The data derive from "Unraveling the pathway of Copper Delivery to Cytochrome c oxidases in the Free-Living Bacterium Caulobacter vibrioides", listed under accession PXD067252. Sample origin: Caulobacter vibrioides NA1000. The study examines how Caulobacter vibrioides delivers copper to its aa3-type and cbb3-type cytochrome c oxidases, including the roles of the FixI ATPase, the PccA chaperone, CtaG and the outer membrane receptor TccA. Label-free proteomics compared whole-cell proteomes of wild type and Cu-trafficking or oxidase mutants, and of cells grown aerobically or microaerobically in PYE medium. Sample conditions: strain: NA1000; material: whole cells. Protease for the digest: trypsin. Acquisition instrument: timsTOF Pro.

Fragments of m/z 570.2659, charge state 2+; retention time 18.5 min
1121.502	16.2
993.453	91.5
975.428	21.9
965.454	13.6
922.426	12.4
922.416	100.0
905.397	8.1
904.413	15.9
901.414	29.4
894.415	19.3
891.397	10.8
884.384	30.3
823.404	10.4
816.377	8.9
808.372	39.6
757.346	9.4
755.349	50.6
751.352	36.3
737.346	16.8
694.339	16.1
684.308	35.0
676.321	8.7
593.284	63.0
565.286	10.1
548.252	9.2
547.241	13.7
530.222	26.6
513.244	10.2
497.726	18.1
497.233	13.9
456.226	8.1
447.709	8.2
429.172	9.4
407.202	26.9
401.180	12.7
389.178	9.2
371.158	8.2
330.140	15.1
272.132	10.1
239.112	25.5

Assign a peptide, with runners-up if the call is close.
THPAWTGGNAQ (very strong)

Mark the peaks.
| m/z | ion |
|---|---|
| 389.178 | y4 |
| 547.241 | y6 |
| 901.414 | y9 |
| 239.112 | b2 |
| 407.202 | b4 |
| 593.284 | b5 |
| 751.352 | b7 |
| 808.372 | b8 |
| 922.416 | b9 |
| 993.453 | b10 |
| 497.233 | b10++ |
| 429.172 | y5-NH3 |
| 530.222 | y6-NH3 |
| 884.384 | y9-NH3 |
| 676.321 | b6-H2O |
| 904.413 | b9-H2O |
| 905.397 | b9-NH3 |
| 565.286 | a5 |
| 894.415 | a9 |
| 965.454 | a10 |
| 330.140 | int TGGN |
| 456.226 | int PAWT |
| 513.244 | int PAWTG |

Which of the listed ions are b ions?
b2, b4, b5, b7, b8, b9 and b10.

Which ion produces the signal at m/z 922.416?
What appears at m/z 922.416 is b9, namely the first 9 residues (THPAWTGGN), charge 1+.

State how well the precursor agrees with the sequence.
The computed m/z is 570.2651; the error is therefore +1.5 ppm.